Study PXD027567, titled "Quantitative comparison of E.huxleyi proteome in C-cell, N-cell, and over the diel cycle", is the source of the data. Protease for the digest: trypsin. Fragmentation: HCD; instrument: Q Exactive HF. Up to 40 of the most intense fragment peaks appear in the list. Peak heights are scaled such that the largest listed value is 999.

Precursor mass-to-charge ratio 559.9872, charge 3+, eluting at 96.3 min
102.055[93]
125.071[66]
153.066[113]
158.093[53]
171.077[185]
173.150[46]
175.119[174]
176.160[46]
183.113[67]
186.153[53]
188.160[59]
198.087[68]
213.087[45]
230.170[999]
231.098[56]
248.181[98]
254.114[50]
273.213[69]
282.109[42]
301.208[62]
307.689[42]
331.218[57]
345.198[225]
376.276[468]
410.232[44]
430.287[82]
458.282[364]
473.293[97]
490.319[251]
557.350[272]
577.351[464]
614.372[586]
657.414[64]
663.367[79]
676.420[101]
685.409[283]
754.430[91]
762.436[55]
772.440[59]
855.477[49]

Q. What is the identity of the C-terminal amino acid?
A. Lysine [K].

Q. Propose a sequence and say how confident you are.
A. [TMT6plex]-DLVGASTEVSNK[TMT6plex]
Est. probability: 99%

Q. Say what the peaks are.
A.
102.055	imm. E
213.087	int(TE-H2O)
230.170	cleaved tag
231.098	int(TE)
345.198	b1
376.276	y1
430.287	a2
458.282	b2
473.293	y2-NH3
490.319	y2
557.350	b3
577.351	y3
614.372	b4
657.414	a5
676.420	y4
685.409	b5
754.430	b6-H2O
772.440	b6
855.477	b7-H2O

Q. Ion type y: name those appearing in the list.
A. y1, y2, y3 and y4.

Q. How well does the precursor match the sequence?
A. The m/z should be 559.9856 in theory, so the error is +2.8 ppm.

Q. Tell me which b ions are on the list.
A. b1, b2, b3, b4, b5 and b6.

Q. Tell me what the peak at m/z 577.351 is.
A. The ion observed at m/z 577.351 is y3. It represents the last 3 residues (SNK), charge 1+.